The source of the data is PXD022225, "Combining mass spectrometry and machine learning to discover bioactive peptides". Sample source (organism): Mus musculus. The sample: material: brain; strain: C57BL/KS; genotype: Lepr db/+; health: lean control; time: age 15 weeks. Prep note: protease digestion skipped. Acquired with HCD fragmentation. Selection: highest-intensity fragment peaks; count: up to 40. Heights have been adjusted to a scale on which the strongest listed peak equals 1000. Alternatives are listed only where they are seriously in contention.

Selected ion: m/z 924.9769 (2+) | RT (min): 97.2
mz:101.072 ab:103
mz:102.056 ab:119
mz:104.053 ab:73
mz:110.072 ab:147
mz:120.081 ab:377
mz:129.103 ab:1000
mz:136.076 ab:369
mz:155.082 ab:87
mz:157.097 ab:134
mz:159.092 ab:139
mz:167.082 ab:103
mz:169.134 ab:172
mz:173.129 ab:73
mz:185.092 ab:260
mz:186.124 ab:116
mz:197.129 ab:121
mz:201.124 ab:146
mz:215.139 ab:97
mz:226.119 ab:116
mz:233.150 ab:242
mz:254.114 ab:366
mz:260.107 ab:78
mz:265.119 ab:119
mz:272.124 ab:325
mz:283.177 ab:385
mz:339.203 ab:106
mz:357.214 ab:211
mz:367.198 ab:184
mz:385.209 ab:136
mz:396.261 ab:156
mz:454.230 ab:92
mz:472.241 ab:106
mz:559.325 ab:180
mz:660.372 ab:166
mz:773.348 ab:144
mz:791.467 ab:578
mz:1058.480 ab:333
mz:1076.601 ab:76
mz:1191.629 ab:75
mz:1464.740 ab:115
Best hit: PSSISWDGLDPGKLYTL
Chance of being right: 99%
Error: +4.7 ppm; Share of listed intensity explained: 70%; Protein's organism: Mus musculus; Measured neutral mass: 1847.939 Da; Order not fixed by the main ion series: P1-S2, G8-D10, P11-Y15, T16-L17
Labelled peaks:
233.150	y2
791.467	y7
1076.601	y10
1191.629	y11
1464.740	y13
185.092	b2
272.124	b3
385.209	b4
472.241	b5
773.348	b7
1058.480	b10
215.139	y2-H2O
167.082	b2-H2O
254.114	b3-H2O
367.198	b4-H2O
454.230	b5-H2O
157.097	a2
357.214	a4
155.082	internal-PG
173.129	internal-SI-CO
186.124	internal-GK
201.124	internal-SI
265.119	internal-YT
283.177	internal-PGK
396.261	internal-PGKL
559.325	internal-PGKLY
660.372	internal-PGKLYT
136.076	imm Y
159.092	imm W